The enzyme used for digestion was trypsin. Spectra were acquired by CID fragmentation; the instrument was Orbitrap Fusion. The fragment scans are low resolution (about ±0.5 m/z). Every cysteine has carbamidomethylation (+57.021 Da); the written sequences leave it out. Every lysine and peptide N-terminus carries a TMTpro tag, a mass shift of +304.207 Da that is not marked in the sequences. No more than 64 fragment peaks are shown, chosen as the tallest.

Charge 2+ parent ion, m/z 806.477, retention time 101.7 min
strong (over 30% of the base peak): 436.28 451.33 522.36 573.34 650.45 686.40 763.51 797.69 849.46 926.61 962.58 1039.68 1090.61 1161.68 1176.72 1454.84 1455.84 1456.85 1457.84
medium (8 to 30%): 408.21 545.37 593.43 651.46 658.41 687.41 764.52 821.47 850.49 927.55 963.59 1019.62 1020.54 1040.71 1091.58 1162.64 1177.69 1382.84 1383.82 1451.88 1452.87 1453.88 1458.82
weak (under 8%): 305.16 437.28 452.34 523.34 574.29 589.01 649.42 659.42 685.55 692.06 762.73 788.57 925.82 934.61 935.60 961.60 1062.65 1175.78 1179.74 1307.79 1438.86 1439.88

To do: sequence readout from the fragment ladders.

Precursor m/z 806.477 at 2+ works out to 1610.939 Da neutral mass.

y ions, from the C-terminus, starting at water plus a proton (19.018):
y1 451.33: +432.31 = K(+304.21)
y2 522.36: +71.03 = A
y3 593.43: +71.07 = A
y4 650.45: +57.02 = G
y5 763.51: +113.06 = L/I
y6 926.61: +163.10 = Y
y7 1039.68: +113.07 = L/I
y8 1176.72: +137.04 = H
Gap from the last y ion to MH+: 435.23 = M with the terminal +304.21

b series, N-terminal end first, starting from the mass of a proton (1.007):
b1 436.28: +435.27 = M with the terminal +304.21
b2 573.34: +137.06 = H
b3 686.40: +113.06 = L/I
b4 849.46: +163.06 = Y
b5 962.58: +113.12 = L/I
b6 1019.62: +57.04 = G
b7 1090.61: +70.99 = A
b8 1161.68: +71.07 = A
Final b -> MH+ less water: 432.26 = K(+304.21)

The peptide in the match is MHLYLGAAK, at 1610.946 Da by calculation. The ladders do not distinguish L from I.

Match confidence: very high
Peaks accounted for: y1 +K at 451.33, y2 +A at 522.36, y3 +A at 593.43, y4 +G at 650.45, y5 +L at 763.51, y6 +Y at 926.61, y7 +L at 1039.68, y8 +H at 1176.72, y8++ at 589.01, b1 +M at 436.28, b2 +H at 573.34, b3 +L at 686.40, b4 +Y at 849.46, b5 +L at 962.58, b6 +G at 1019.62, b7 +A at 1090.61, b8 +A at 1161.68, a1 at 408.21, a2 at 545.37, a3 at 658.41, a4 at 821.47, a5 at 934.61, a7 at 1062.65, p-H2O++ at 797.69, b1 isotope at 437.28, y1 isotope at 452.34, y2 isotope at 523.34, b2 isotope at 574.29, y4 isotope at 651.46, b3 isotope at 687.41, y5 isotope at 764.52, b4 isotope at 850.49, y6 isotope at 927.55, b5 isotope at 963.59, b6 isotope at 1020.54, y7 isotope at 1040.71, b7 isotope at 1091.58, b8 isotope at 1162.64, y8 isotope at 1177.69